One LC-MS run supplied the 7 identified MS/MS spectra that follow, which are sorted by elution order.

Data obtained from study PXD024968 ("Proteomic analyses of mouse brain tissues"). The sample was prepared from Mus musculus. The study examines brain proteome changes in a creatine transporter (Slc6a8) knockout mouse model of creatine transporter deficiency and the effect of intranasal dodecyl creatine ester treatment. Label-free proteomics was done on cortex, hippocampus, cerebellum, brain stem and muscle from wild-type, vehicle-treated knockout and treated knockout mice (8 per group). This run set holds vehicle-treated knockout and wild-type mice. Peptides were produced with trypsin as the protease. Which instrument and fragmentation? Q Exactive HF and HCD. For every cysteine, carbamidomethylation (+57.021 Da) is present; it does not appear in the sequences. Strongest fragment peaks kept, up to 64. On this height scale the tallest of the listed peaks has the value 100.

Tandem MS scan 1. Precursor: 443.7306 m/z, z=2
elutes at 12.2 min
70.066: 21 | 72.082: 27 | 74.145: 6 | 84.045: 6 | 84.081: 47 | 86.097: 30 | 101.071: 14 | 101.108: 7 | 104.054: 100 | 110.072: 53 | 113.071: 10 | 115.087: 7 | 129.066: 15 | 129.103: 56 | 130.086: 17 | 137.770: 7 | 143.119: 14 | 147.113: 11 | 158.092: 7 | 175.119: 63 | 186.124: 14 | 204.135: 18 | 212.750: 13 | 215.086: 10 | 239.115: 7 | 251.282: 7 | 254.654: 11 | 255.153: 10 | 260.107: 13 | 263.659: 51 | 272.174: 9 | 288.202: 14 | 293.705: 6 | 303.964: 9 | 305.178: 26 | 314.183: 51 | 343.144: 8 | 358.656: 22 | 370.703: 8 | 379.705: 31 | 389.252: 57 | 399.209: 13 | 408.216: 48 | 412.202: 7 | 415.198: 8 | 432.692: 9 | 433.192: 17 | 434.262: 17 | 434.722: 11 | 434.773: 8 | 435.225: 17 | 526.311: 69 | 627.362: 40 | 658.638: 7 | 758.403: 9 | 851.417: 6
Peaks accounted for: imm. L/I 86.097; a2 101.071; imm. M 104.054; imm. H 110.072; b2 129.066; y1-NH3 158.092; y1 175.119; TH internal 239.115; y4-H2O 2+ 254.654; b3 260.107; y4 2+ 263.659; y2 288.202; y5-H2O 2+ 305.178; y5 2+ 314.183; b4-H2O 343.144; y6-H2O 2+ 370.703; y6 2+ 379.705; y3 389.252; y7-H2O 2+ 399.209; y7 2+ 408.216; precursor-H2O 2+ 434.722; precursor-NH3 2+ 435.225; y4 526.311; y5 627.362; y6 758.403
Candidate sequences:
1. AGMTHTLR (prob. 0.99)
Modified residues: none | From protein: Large ribosomal subunit protein uL3-like (Rpl3l, E9PWZ3) | Residues: 51-58 | Precursor neutral mass: 885.447 Da | Order not fixed by the main ion series: none

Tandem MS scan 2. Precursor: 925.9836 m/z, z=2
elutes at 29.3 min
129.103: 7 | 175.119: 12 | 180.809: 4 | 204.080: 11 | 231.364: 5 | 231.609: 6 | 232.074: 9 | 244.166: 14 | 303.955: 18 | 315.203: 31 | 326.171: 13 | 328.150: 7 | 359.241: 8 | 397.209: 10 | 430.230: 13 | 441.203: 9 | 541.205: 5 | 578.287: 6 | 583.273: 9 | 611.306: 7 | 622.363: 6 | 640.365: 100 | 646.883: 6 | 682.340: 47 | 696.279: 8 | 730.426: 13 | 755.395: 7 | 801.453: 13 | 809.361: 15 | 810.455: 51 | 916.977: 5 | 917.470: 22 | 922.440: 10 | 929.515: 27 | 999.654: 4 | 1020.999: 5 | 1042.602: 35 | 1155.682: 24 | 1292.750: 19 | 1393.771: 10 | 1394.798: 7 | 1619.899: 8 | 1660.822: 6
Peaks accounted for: y1 175.119; a2 204.080; b2 232.074; PET internal 328.150; y3 359.241; b5-H2O 541.205; y12 2+ 646.883; b13 2+ 682.340; b6 696.279; y7 730.426; y8 801.453; b7 809.361; y15 2+ 810.455; precursor-H2O 2+ 916.977; precursor-NH3 2+ 917.470; b8 922.440; y9 929.515; y10 1042.602; y11 1155.682; y12 1292.750; y13 1393.771; y15 1619.899
Candidate sequences:
1. CAPETHLIQAGKGEALR (prob. 0.99)
Modified residues: only the fixed ones | From protein: Ryanodine receptor 1 (Ryr1, E9PZQ0) | Residues: 2437-2453 | Precursor neutral mass: 1849.953 Da | Order not fixed by the main ion series: C1-A2, P3-E4, G11-G13, A15-L16

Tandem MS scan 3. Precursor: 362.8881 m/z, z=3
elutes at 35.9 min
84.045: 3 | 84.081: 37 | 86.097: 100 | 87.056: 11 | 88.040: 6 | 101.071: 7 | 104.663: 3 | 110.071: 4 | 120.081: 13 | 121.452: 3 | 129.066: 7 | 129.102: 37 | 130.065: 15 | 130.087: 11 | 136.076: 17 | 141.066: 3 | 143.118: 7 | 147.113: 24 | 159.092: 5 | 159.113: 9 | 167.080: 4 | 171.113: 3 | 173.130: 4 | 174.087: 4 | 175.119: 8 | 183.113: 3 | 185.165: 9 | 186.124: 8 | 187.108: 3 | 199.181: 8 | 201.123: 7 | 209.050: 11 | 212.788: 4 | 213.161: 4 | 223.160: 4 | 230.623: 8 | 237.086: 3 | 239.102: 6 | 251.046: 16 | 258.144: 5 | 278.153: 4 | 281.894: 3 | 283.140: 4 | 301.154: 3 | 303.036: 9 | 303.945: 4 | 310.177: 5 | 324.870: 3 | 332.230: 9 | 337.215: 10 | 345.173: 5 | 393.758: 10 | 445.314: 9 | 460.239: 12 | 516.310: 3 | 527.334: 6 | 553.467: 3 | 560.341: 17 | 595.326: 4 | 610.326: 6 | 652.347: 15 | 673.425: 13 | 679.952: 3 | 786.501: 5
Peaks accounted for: imm. K-NH3 84.081; imm. L/I 86.097; a1 87.056; imm. D 88.040; y1-H2O 129.102; y1-NH3 130.087; y1 147.113; a2 174.087; y4 2+ 223.160; b3-H2O 283.140; b3 301.154; y3 332.230; y6 2+ 337.215; y7 2+ 393.758; y4 445.314; y5 560.341; y6 673.425; y7 786.501
Candidate sequences:
1. NSVILDLGKK (prob. 0.99)
Modified residues: none | From protein: Myopalladin (Mypn, Q5DTJ9) | Residues: 877-886 | Precursor neutral mass: 1085.642 Da | Order not fixed by the main ion series: N1-V3, G8-K9

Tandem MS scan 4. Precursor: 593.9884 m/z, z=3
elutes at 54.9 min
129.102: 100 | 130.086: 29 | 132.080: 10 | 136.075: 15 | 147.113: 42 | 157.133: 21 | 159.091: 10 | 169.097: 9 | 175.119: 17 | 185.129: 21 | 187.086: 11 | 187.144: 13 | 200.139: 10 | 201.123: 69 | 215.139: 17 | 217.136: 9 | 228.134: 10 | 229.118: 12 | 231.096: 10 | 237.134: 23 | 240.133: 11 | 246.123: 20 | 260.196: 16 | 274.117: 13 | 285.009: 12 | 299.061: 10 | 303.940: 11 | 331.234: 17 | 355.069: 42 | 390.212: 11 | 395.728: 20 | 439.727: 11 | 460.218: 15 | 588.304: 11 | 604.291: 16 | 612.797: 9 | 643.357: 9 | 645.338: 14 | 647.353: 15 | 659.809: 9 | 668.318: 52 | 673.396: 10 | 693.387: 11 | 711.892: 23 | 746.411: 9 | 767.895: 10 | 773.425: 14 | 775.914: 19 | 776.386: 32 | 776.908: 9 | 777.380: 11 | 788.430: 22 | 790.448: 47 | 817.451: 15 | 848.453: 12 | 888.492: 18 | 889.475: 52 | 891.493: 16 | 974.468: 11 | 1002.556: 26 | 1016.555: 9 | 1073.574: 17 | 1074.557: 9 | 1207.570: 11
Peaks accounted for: y1-H2O 129.102; y1-NH3 130.086; imm. Y 136.075; y1 147.113; b2-NH3 169.097; y2-H2O 200.139; y2-NH3 201.123; y3 331.234; y7 2+ 395.728; b5-NH3 460.218; precursor-NH3 3+ 588.304; y12-H2O 2+ 643.357; b7 645.338; y6 693.387; y7-NH3 773.425; b8 776.386; y7 790.448; b9 889.475; y8 891.493
Candidate sequences:
1. GKGSFPAMITPAYQIAK (prob. 0.90)
Modified residues: none | From protein: Nebulin-related-anchoring protein (Nrap, Q80XB4) | Residues: 235-251 | Precursor neutral mass: 1778.943 Da | Order not fixed by the main ion series: G1-A7, A12-Q14, I15-A16

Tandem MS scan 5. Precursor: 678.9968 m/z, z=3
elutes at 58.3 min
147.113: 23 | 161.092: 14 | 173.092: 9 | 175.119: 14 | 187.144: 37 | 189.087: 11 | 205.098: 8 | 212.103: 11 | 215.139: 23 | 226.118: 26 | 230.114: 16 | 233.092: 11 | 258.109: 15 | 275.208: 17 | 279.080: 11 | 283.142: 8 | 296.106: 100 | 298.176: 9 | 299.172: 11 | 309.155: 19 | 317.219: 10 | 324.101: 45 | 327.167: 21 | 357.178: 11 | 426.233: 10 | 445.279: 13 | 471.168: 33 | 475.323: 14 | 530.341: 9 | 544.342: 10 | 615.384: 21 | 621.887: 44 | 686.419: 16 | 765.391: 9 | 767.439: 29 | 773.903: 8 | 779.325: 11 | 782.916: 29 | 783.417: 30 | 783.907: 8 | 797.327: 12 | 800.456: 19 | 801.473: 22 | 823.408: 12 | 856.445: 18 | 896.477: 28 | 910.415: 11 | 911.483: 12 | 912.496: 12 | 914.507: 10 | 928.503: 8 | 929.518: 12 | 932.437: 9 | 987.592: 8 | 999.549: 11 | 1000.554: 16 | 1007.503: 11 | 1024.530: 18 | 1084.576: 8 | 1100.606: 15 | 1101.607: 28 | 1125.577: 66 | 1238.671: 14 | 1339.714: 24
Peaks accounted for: y1 147.113; TI-CO internal 187.144; QT-H2O internal 212.103; TI internal 215.139; PQ internal 226.118; QT internal 230.114; QE internal 258.109; y2 275.208; a2 296.106; PQT-H2O internal 309.155; b2 324.101; PQT internal 327.167; b3 471.168; y4 475.323; y6 767.439; y13-H2O 2+ 773.903; b6-H2O 779.325; y13 2+ 782.916; y13 2+ isotope 783.417; b6 797.327; y14 2+ 856.445; y7 896.477; b7 910.415; y8-NH3 1007.503; y8 1024.530; y9 1125.577; y10 1238.671; y11 1339.714
Candidate sequences:
1. CYFPQTITQEYESIKK (prob. 0.99)
Modified residues: only the fixed ones | From protein: Nebulin (Neb, A0A571BF58) | Residues: 711-726 | Precursor neutral mass: 2033.969 Da | Order not fixed by the main ion series: C1-Y2, P4-Q5, Y11-E12, S13-I14

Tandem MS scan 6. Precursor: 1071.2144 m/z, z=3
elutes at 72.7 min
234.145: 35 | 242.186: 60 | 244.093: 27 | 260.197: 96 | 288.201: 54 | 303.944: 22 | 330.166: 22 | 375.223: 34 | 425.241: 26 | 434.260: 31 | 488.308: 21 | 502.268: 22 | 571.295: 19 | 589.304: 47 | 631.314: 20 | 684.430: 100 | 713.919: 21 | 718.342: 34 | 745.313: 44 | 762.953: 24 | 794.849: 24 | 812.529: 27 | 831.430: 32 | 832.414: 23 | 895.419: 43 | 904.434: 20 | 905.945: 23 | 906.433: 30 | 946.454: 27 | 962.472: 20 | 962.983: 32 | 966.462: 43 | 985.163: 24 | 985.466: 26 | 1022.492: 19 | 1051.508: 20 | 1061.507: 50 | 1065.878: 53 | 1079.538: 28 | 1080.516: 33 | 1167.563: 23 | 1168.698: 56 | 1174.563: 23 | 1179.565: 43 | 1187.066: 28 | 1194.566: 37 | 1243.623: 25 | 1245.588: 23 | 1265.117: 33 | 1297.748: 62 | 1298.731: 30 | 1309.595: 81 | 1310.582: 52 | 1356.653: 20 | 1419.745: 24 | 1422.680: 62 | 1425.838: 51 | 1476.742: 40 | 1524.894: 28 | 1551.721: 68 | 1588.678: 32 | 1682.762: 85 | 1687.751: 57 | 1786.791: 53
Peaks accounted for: y2-H2O 242.186; b2 244.093; y2 260.197; y3 375.223; PVLD internal 425.241; y4 488.308; y6 684.430; b13 2+ 745.313; y13 2+ 762.953; b14 2+ 794.849; y7 812.529; b18 2+ 1022.492; y10 1168.698; y11 1297.748; y12 1425.838; b26 2+ 1476.742; y13 1524.894; b14 1588.678; b15 1687.751; b16 1786.791
Candidate sequences:
1. NEGGESDWVRTEEVVVKEDLQKPVLDLK (prob. 0.90)
Modified residues: none | From protein: Titin (Ttn, A2ASS6) | Residues: 19968-19995 | Precursor neutral mass: 3210.621 Da | Order not fixed by the main ion series: N1-E2, G3-E13, D19-Q21, P23-V24, L27-K28
Likely co-fragmented peptide: SELKMEIDDLASNMETVSK [z=2] - y2 234.145; b3 330.166; y4 434.260; b5 589.304; b6 718.342; b7 831.430; y8 895.419; b8 946.454; y9 966.462; y10 1079.538; b10 1174.563; y11 1194.566; y12 1309.595; y13 1422.680; y14 1551.721; y15 1682.762

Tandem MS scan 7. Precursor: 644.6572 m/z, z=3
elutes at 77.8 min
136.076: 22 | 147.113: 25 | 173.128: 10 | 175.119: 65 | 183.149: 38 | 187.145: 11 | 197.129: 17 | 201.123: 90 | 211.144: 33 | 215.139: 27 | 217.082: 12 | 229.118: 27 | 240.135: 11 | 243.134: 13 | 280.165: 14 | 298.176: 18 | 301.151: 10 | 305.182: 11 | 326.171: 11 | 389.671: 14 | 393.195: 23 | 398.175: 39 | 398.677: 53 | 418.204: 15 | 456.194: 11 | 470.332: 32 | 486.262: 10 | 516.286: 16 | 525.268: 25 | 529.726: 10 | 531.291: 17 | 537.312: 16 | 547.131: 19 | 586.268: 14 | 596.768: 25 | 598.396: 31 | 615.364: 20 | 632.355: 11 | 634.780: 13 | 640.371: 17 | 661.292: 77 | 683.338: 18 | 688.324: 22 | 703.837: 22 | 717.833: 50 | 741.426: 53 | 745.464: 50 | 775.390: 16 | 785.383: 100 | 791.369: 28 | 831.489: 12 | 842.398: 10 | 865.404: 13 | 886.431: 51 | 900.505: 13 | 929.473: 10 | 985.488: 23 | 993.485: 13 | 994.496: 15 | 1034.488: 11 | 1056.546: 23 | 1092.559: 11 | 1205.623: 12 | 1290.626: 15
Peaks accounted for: imm. Y 136.076; y1 147.113; PLS-H2O internal 280.165; PLS internal 298.176; b4 301.151; y3 305.182; y7 2+ 393.195; y5 525.268; y6 688.324; y7 785.383; y8 886.431; y9 985.488; y10 1056.546; y12 1290.626
Candidate sequences:
1. GGVSMPLSFAVTPYGYASK (prob. 0.99)
Modified residues: none | From protein: Myomesin-1 (Myom1, Q62234) | Residues: 364-382 | Precursor neutral mass: 1930.950 Da | Order not fixed by the main ion series: G1-S4, M5-L7, S8-F9, G15-Y16, A17-S18